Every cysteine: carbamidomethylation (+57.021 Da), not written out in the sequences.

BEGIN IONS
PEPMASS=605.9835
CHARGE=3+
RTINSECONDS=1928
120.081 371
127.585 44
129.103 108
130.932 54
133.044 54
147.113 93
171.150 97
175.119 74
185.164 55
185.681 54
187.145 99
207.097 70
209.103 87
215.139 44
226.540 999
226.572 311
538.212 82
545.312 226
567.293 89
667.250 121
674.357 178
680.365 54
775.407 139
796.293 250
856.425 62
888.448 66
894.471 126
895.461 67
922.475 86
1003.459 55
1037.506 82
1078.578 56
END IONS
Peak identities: 120.08 = imm. F | 175.12 = y1 | 545.31 = y5 | 567.29 = b6 | 674.36 = y6 | 680.37 = b7 | 775.41 = y7 | 894.47 = b9 | 922.48 = y8 | 1037.51 = y9
Top candidate: VTAHSAIVDFTEGGQKR
P(correct): 0.99
Modified residues: none
Calculated mass: 1814.9275 Da
Mass error: +0.6 ppm
Intensity explained: 33%
Bond coverage: 8 of 16
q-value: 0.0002
Protein match: TauD/TfdA-like domain-containing protein (FOMPIDRAFT_1046262, S8FT35)
Position in protein: 334-350
Precursor neutral mass: 1814.929 Da
Stretches of unproven order: V1-A6, G13-K16

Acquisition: The sample was taken from Fomitopsis pinicola. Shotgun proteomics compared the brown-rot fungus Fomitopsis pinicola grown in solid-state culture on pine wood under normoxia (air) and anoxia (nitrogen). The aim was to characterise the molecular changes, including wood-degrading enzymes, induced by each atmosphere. The digest was prepared with trypsin. Instrument = Orbitrap Exploris 480.